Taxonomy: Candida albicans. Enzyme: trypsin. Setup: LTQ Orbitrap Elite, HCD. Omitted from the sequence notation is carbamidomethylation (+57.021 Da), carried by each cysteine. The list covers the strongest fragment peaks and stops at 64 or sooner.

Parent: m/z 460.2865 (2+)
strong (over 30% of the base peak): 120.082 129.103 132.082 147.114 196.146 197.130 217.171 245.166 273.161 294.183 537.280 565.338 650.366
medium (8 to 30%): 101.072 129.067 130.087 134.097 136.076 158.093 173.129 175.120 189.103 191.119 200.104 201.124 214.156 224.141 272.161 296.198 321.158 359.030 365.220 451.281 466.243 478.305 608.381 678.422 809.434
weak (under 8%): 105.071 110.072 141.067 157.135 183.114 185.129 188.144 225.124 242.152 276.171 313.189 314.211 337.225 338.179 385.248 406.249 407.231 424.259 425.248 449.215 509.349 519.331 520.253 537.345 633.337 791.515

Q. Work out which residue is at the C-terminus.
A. K, lysine.

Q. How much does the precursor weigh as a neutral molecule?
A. It comes to 918.558 Da, via (m/z − 1.00728) × 2.

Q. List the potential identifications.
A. QLLSLAFK, probability 99%

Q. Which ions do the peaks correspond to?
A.
  120.082 immonium F
  147.114 y1
  294.183 y2
  129.103 y1-H2O
  565.338 y5
  130.087 y1-NH3
  678.422 y6
  365.220 y3
  214.156 a2
  224.141 b2-H2O
  272.161 internal SLA
  608.381 b6-H2O
  101.072 a1
  451.281 p-H2O++
  478.305 y4
  296.198 internal LLS-H2O
  424.259 b4-H2O
  276.171 y2-H2O
  242.152 b2
  537.345 b5-H2O
  225.124 b2-NH3
  337.225 b3-H2O
  314.211 internal LLS
  385.248 internal LSLA